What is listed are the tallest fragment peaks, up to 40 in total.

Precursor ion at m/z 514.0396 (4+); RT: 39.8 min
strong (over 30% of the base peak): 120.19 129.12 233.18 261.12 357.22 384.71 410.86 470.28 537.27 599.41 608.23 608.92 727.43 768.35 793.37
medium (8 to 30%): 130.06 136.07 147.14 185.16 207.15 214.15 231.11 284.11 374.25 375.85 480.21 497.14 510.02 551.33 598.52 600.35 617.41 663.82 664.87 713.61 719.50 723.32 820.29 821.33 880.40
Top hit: RLSLEQIQKHPWYLGGK
Chance of being right: 0.99
Elemental formula: C95H149N27O24 | Precursor error: +1.2 ppm | Intensity explained: 46% | Bond coverage: 10 of 16 | Protein match: Serine/threonine-protein kinase BRSK1 (Brsk1, Q5RJI5) | Residues: 273-289 | Organism: Mus musculus | Precursor neutral mass: 2052.129 Da
Fragment assignments:
- 129.12: a1 or y1-18
- 136.07: immonium Y
- 147.14: y1
- 261.12: y3
- 357.22: b3
- 374.25: y4
- 410.86: y7^2
- 470.28: b4
- 537.27: y5
- 598.52: b14^3 or y10-18^2
- 599.41: b5
- 600.35: b5 13C
- 617.41: b10^2 or b15^3
- 663.82: y11^2
- 723.32: y6
- 727.43: b6
- 820.29: y7
- 821.33: y7 13C

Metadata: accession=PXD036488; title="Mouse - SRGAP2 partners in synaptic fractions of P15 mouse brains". Sample source (organism): Mus musculus. Sample details: strain: Swiss; material: brain synaptic membrane fraction; time: postnatal day 15; extract: co-immunoprecipitation, on-bead tryptic digest. Peptides were generated by digestion with trypsin. Data were collected with HCD fragmentation on Orbitrap Fusion. Fragment m/z values are accurate only to about 0.5.